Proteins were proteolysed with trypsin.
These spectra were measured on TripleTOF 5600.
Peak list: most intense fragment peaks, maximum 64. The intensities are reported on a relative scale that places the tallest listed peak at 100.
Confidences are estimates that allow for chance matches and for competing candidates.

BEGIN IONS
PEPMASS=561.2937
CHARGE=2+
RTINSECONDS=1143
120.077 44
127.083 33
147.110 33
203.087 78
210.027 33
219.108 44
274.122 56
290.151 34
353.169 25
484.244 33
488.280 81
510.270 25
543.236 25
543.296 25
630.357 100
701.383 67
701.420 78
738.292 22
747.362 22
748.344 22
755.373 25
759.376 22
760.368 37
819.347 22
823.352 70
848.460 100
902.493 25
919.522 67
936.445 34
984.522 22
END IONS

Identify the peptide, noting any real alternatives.
AMAFAAANNLK (99%)

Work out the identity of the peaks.
y4: 488.280
y6: 630.357
y8: 848.460
b2: 203.087
b3: 274.122
b8: 748.344
int(AFA): 290.151